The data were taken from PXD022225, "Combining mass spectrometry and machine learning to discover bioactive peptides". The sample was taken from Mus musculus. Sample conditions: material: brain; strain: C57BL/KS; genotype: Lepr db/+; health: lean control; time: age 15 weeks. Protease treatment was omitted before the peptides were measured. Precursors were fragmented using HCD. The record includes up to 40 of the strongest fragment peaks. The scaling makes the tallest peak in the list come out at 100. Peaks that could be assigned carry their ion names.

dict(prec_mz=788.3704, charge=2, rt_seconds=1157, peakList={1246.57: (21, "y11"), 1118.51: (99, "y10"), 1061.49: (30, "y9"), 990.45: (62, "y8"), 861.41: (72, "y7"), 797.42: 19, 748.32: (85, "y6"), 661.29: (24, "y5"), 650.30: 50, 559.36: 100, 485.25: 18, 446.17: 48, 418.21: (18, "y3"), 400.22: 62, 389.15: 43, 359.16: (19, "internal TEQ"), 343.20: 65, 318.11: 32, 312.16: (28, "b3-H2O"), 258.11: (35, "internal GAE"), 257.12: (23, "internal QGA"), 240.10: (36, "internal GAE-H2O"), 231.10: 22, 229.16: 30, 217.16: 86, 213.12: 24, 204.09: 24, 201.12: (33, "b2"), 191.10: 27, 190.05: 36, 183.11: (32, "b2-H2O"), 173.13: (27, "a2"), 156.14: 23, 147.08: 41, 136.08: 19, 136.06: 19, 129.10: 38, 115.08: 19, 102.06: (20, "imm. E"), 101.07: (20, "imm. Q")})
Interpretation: VTEQGAELSNEERN, probability 99%
Modifications: none | Chemical formula: C62H102N20O28 | Error: +5.7 ppm | Backbone bonds with an ion: 9 of 13 | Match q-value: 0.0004 | Neutral mass: 1574.726 Da | Residues whose order the peaks leave open: V1-T2, N10-E11, E12-N14